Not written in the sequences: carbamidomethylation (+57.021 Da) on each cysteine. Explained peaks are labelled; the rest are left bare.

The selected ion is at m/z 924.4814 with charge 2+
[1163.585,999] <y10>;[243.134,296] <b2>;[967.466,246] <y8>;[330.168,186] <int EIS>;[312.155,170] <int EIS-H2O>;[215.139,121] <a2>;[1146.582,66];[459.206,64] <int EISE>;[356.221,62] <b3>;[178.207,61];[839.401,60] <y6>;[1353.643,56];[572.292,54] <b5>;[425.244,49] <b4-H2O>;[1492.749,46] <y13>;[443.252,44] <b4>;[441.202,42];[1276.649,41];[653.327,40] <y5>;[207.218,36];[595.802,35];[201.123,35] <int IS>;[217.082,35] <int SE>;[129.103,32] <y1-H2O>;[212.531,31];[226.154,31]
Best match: LEISELPVGAWTQNYK [99%]
Modifications: none | Calculated mass: 1846.9465 Da | Cleavages seen: 8 of 15 | Protein: DNA topoisomerase 2 (LOC113498195, A0A7E5W079) | Protein positions: 924-939 | Precursor neutral mass: 1846.948 Da | Order not fixed by the main ion series: L1-E2, P7-V8, G9-A10, T12-K16

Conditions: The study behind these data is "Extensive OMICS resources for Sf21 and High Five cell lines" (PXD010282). The study covers Spodoptera frugiperda and Trichoplusia ni. The sample: strain: High Five; material: cells; extract: tryptic peptides, high pH reversed-phase prefractionated; method: MaxQuant Andromeda peak list, HCD FTMS. Peptides were generated by digestion with trypsin. Charge deconvolution was applied to those fragments whose charge was readable.